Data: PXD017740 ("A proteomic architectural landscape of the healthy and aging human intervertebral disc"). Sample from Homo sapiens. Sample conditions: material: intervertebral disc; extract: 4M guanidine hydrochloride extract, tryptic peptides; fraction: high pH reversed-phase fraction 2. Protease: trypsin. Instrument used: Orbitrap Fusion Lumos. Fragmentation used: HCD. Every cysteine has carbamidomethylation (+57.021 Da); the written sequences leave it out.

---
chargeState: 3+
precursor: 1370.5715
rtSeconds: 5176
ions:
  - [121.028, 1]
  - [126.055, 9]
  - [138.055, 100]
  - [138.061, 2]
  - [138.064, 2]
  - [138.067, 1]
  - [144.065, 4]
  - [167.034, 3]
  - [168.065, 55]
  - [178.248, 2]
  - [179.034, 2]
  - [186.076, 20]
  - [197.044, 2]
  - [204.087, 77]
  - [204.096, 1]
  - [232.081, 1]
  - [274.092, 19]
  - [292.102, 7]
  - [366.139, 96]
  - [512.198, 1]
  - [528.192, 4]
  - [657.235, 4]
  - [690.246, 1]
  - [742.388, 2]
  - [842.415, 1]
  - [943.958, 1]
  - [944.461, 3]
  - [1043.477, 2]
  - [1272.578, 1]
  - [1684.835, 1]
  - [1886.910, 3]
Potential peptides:
1. LAN(HexNAc5Hex6Fuc1NeuAc1)LTQGEDQYYLR via the M+1 peak	0.90
Mods: an N-glycan of composition HexNAc5Hex6Fuc1NeuAc1 on N3; Molecular formula: C167H266N26O92; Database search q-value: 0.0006; Protein match: Clusterin (CLU, P10909); Location: 372-385; Taxon: Homo sapiens
Peak identities:
mz,ion
138.055,ox HexNAc fragment
144.065,ox HexNAc fragment
168.065,ox HexNAc-2H2O
186.076,ox HexNAc-H2O
204.087,ox HexNAc
274.092,ox NeuAc-H2O
292.102,ox NeuAc
366.139,ox HexHexNAc
512.198,ox HexHexNAcFuc
528.192,ox Hex2HexNAc
657.235,ox HexHexNAcNeuAc
742.388,y5
842.415,Y0^2
943.958,Y1^2
944.461,Y1^2 13C
1043.477,y8
1272.578,y10
1886.910,Y1